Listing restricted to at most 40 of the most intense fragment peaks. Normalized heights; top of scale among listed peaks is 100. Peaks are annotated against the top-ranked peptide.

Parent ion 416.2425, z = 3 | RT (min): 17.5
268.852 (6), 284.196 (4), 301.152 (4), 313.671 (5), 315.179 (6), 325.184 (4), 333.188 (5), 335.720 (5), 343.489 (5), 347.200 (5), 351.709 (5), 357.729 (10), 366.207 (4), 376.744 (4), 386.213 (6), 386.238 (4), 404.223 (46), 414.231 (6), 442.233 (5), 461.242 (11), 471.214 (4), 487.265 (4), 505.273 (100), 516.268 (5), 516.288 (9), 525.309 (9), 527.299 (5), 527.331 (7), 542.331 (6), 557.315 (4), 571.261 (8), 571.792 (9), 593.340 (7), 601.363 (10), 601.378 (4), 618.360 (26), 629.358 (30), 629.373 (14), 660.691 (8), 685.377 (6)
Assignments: 284.196 internal GII; 315.179 b6++; 347.200 y3; 386.213 y4-H2O; 404.223 y4; 414.231 internal KDGI; 442.233 b4-NH3; 487.265 y5-H2O; 505.273 y5; 516.268 b5; 516.288 y10++; 601.363 a6; 618.360 y6; 629.358 b6
Likeliest peptide: SKKDGIITGTAR - very strong, 99%
PTMs: none
Formula: C52H95N17O18
Calculated monoisotopic mass: 1245.7041 Da
Mass error: +1.3 ppm
Share of listed intensity explained: 62%
Bonds covered: 6 of 11
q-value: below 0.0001

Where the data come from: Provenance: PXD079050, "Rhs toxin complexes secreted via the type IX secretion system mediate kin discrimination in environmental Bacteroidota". Sample origin: Chryseobacterium nematophagum. Experimental condition: material: culture supernatant (secreted proteins); time: overnight culture; extract: TCA precipitation. The digest was prepared with trypsin. The instrument was timsTOF HT.